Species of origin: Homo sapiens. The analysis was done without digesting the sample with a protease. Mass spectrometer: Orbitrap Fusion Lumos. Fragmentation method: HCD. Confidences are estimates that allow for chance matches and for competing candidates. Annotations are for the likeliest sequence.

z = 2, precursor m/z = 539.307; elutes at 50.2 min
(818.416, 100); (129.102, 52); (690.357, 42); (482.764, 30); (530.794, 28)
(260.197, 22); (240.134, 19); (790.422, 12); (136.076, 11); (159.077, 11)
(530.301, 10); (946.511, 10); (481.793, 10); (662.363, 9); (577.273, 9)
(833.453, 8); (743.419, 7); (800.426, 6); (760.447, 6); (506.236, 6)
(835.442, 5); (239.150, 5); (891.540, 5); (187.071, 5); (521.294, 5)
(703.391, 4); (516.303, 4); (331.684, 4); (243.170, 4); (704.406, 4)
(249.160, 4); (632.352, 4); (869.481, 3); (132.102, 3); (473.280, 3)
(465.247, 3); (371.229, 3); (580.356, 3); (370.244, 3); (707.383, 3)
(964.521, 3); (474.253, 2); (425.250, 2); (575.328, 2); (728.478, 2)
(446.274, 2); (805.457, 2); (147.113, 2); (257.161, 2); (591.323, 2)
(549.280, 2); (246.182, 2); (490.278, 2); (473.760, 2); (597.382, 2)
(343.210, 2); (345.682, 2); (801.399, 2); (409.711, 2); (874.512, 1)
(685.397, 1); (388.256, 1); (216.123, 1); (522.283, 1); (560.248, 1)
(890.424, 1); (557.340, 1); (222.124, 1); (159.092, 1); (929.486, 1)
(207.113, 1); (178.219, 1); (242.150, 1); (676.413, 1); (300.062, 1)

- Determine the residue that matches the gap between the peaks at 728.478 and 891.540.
  Gap of 163.062 observed, consistent with residue mass 163.063 for tyrosine (Y).

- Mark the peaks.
  132.10 = y1 | 136.08 = Y immonium | 159.08 = a2 | 187.07 = b2 | 242.15 = int LQ | 243.17 = y2-NH3 | 257.16 = int QK | 260.20 = y2 | 345.68 = b6++ | 370.24 = y3-H2O | 371.23 = y3-NH3 | 388.26 = y3 | 409.71 = b7++ | 446.27 = y7++ | 465.25 = b8-NH3++ | 473.28 = y8-NH3++ | 473.76 = b8++ | 481.79 = y8++ | 506.24 = b4 | 530.30 = parent-H2O++ | 530.79 = parent-NH3++ | 549.28 = a5 | 560.25 = b5-NH3 | 577.27 = b5 | 662.36 = a6 | 690.36 = b6 | 728.48 = y6 | 790.42 = a7 | 818.42 = b7 | 874.51 = y7-NH3 | 891.54 = y7 | 929.49 = b8-NH3 | 946.51 = b8

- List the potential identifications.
  DAYRALQKL (very high, 99%)

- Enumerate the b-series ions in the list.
  b2, b4, b5, b6, b7 and b8.

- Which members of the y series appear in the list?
  y1, y2, y3, y6, y7 and y8.